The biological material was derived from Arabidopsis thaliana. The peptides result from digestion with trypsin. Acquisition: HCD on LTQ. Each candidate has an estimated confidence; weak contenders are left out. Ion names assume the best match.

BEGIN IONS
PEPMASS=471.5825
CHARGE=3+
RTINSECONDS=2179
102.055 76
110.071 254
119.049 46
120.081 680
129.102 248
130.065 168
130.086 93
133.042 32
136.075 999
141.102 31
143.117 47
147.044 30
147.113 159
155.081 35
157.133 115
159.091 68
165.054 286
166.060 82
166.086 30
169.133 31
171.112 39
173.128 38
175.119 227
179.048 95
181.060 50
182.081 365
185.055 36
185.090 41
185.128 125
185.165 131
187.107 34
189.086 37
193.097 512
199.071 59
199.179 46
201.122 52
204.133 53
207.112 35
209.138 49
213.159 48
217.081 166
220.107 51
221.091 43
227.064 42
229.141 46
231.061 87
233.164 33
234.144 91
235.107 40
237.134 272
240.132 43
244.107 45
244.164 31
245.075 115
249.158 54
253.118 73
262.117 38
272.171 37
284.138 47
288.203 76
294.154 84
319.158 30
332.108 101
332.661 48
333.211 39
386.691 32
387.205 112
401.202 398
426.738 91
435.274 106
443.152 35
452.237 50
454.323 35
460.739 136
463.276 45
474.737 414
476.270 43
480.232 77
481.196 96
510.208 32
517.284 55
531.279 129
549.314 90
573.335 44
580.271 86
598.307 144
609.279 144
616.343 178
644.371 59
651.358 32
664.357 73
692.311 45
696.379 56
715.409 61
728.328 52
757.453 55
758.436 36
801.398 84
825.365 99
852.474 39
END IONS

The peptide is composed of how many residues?
Length: 13 residues.

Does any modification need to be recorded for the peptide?
No, none.

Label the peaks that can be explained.
102.055: imm(E)
110.071: imm(H)
120.081: imm(F)
136.075: imm(Y)
157.133: a2
182.081: y1
185.128: b2
235.107: y2-H2O
253.118: y2
401.202: b8(2+)
474.737: b9(2+)
531.279: b10(2+)
801.398: b8

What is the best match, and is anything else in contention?
1) IAAHEAAHFLVAY: 99%